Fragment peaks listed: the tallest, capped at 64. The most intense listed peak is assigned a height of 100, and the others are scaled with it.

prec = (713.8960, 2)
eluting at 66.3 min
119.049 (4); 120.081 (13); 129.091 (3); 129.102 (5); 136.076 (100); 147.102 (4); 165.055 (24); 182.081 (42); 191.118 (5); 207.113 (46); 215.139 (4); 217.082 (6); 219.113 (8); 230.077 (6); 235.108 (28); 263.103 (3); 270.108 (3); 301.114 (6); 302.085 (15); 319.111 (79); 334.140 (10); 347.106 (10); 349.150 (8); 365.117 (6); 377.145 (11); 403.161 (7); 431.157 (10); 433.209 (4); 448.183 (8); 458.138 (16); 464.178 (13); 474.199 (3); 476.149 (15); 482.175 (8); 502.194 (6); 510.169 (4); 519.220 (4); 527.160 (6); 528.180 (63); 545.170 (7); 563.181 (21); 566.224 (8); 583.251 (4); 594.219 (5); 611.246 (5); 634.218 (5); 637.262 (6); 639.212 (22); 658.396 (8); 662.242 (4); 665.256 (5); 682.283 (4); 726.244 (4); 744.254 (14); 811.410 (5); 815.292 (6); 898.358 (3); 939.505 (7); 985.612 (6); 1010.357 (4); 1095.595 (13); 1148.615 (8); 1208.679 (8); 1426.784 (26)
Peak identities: 1426.78 p, 1095.60 y9, 120.08 F immonium, 1208.68 y10, 219.11 b2, 1148.62 b10, 939.51 y7, 191.12 a2, 811.41 y6
Putative peptide: AFIGVKFRNDLF
Confidence: 90%
Competing matches: none
Formula: C69H103N17O16 | Mass error: +0.4 ppm | Matched intensity: 11% | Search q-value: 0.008 | Protein match: C-C chemokine receptor type 7 (CCR7, P32248) | Position in protein: 327-338 | Observed mass: 1425.777 Da

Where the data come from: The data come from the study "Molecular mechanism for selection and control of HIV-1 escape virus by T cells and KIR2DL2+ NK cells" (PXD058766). Species in the dataset: Homo sapiens and Human immunodeficiency virus 1. The study examines how HLA-C*12:02-restricted CD8+ T cells select an HIV-1 Pol escape mutant (PolV472A) and how KIR2DL2+ NK cells recognise cells infected with it. HLA class I immunopeptidomes were profiled from CD4.221-C*12:02 cells infected with wild-type NL4-3 or the PolV472A mutant virus, each sample split into odd and even HPLC fraction pools. Experimental condition: strain: CD4.221-C*12:02; material: B lymphoblastoid cells; treatment: HIV-1 NL4-3 PolV472A infection; genotype: virus Pol V472A mutant; time: 3 days post infection; extract: HLA class I peptides (W6/32 immunoprecipitation); fraction: even fraction pool. These peptides were analyzed without prior protease digestion. The measurements were made on Q Exactive HF.